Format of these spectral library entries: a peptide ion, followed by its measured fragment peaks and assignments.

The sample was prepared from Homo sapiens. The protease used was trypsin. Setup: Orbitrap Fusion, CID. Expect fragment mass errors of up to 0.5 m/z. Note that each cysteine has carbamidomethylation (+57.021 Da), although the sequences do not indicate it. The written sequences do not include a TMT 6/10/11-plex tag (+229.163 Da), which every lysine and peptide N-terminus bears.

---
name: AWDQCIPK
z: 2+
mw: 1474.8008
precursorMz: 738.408
mz_values: [1322.63, 1321.52, 1320.51, 1319.51, 1318.51, 1317.51, 1303.49, 1247.37, 1246.42, 1176.52, 1175.40, 1118.30, 1003.66, 989.50, 975.57, 941.31, 912.55, 890.65, 884.37, 874.72, 873.29, 862.50, 857.68, 856.34, 843.56, 799.38, 746.54, 730.11, 726.76, 720.76, 717.22, 715.58, 712.15, 708.24, 706.71, 703.60, 702.43, 693.16, 685.53, 677.57, 663.01, 661.43, 660.02, 658.49, 655.49, 627.02, 623.06, 619.49, 618.04, 602.58, 601.24, 586.60, 505.59, 487.50, 477.19, 474.49, 473.54, 472.50, 459.55, 422.49, 376.51, 301.46, 273.45, 230.47]
intensity_values: [3, 12, 13, 12, 16, 6, 2, 2, 6, 4, 13, 2, 56, 14, 15, 2, 9, 35, 2, 47, 2, 7, 19, 6, 7, 5, 6, 12, 5, 3, 12, 3, 2, 2, 6, 4, 4, 4, 11, 9, 2, 2, 4, 2, 2, 3, 2, 2, 5, 100, 2, 8, 3, 7, 3, 8, 86, 2, 4, 2, 11, 11, 4, 10]
ion: [null, null, null, null, null, null, null, null, null, null, null, null, "b6", null, null, null, null, "b5", null, "y5", null, null, "y5-NH3", null, null, null, "y4", null, null, null, null, null, null, null, null, null, null, null, null, null, null, null, null, null, null, null, null, null, null, "b3", null, "y3", null, "b2", null, "y2 isotope", "y2", null, "a2", null, "y1", "b1", "a1", null]
Est. probability: 0.99

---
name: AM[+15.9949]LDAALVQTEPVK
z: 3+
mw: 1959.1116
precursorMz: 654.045
mz_values: [1031.38, 1030.35, 1000.28, 939.33, 938.16, 931.55, 930.29, 903.41, 901.82, 893.17, 819.41, 818.30, 803.70, 802.32, 792.97, 791.19, 777.22, 707.68, 702.36, 701.37, 695.30, 686.27, 645.06, 642.52, 640.89, 639.63, 638.85, 637.91, 636.58, 635.76, 633.57, 632.55, 630.52, 629.40, 628.06, 626.74, 623.80, 621.71, 619.36, 618.50, 617.62, 601.47, 590.42, 585.37, 579.84, 573.76, 572.40, 571.33, 546.88, 538.50, 522.77, 516.01, 515.31, 511.89, 506.14, 480.88, 475.41, 466.32, 456.89, 409.84, 376.37, 341.18, 286.83, 230.20]
intensity_values: [4, 16, 3, 3, 6, 21, 3, 8, 12, 5, 4, 9, 4, 11, 7, 3, 3, 4, 4, 15, 36, 100, 17, 45, 7, 9, 5, 8, 5, 5, 9, 9, 36, 4, 5, 7, 3, 66, 4, 3, 4, 3, 3, 3, 10, 20, 99, 25, 3, 5, 4, 39, 5, 17, 7, 9, 3, 22, 7, 4, 11, 3, 8, 3]
ion: ["b8 isotope", "b8", null, null, null, "b7", null, null, null, null, "b6 isotope", "b6", null, "y5", "b13++", null, null, null, "y4 isotope", "y4", "b11++", null, null, "y10++", null, null, null, null, null, null, null, null, "b10++", null, null, null, null, null, null, null, null, null, null, null, "b9++", null, "y3", null, null, null, null, "b8++", "y7++", null, null, null, "y2", "b7++", null, null, "y1", null, null, null]
Est. probability: 0.99

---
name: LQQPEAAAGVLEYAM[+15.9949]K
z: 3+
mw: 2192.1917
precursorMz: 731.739
mz_values: [1195.37, 1194.37, 1095.27, 1038.30, 1020.35, 1018.69, 1011.57, 1010.70, 1009.79, 1000.29, 999.23, 982.85, 974.92, 967.27, 926.15, 917.59, 909.62, 896.07, 887.35, 886.27, 875.94, 862.05, 844.78, 836.27, 828.52, 818.18, 804.79, 803.26, 800.82, 795.88, 789.46, 788.61, 780.21, 758.42, 757.19, 739.71, 723.13, 719.50, 716.81, 715.52, 713.93, 712.31, 710.80, 705.37, 696.79, 675.45, 654.77, 650.16, 646.68, 619.48, 598.24, 596.69, 595.51, 594.45, 586.44, 548.85, 524.51, 523.46, 520.15, 500.67, 484.63, 449.11, 377.40, 376.44]
intensity_values: [10, 11, 6, 6, 37, 53, 8, 7, 16, 8, 11, 14, 16, 7, 12, 15, 31, 7, 11, 22, 19, 9, 16, 34, 6, 14, 34, 8, 41, 9, 7, 8, 11, 14, 30, 6, 7, 41, 7, 23, 14, 7, 38, 13, 12, 7, 43, 6, 14, 7, 100, 9, 8, 34, 18, 68, 7, 30, 19, 9, 16, 10, 7, 17]
ion: [null, null, null, null, null, null, null, null, null, null, null, null, null, null, "y15++", null, "b15++", null, null, null, null, "y14++", null, "b14++", null, null, null, null, "b13++", null, null, null, null, null, null, null, null, null, null, null, null, null, null, null, null, null, "b11++", null, null, null, "b10++", null, "y3 isotope", "y3", null, null, "y2 isotope", "y2", "b8++", null, null, null, null, "y1"]
Est. probability: 0.99

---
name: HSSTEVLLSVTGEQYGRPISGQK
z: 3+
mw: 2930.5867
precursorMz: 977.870
mz_values: [1389.38, 1388.43, 1387.51, 1380.70, 1379.92, 1366.83, 1351.80, 1283.25, 1278.69, 1274.22, 1264.52, 1239.42, 1196.13, 1146.34, 1145.39, 1096.26, 1088.36, 1081.10, 1073.10, 1071.32, 1069.25, 1068.37, 1051.29, 1037.26, 1033.62, 1031.41, 1015.77, 1003.33, 1000.21, 998.03, 967.59, 966.43, 965.37, 963.31, 962.46, 959.55, 957.31, 956.43, 955.41, 954.23, 950.75, 947.91, 945.54, 941.88, 925.12, 924.28, 923.38, 918.84, 918.23, 909.00, 902.36, 895.27, 891.07, 870.25, 858.27, 825.53, 824.24, 771.32, 753.40, 682.36, 596.48, 595.46, 583.65, 571.34]
intensity_values: [49, 29, 20, 8, 10, 6, 19, 46, 7, 7, 7, 13, 11, 7, 8, 9, 13, 17, 82, 6, 8, 13, 48, 11, 51, 12, 42, 9, 7, 25, 11, 6, 19, 8, 19, 22, 6, 11, 11, 8, 16, 6, 100, 23, 7, 8, 7, 7, 12, 6, 8, 7, 6, 13, 16, 15, 8, 12, 10, 18, 8, 16, 6, 8]
ion: [null, null, null, null, null, null, null, "y22++", "b22++", "y22-H2O++", null, null, "y20++", null, null, null, null, "y18++", null, null, null, null, null, null, null, null, null, null, null, null, null, null, null, null, null, "b16++", null, null, null, null, null, null, null, null, null, null, null, "y15++", null, null, null, null, null, null, null, "y13++", null, "b5", "b5-H2O", null, null, null, null, null]
Est. probability: 0.99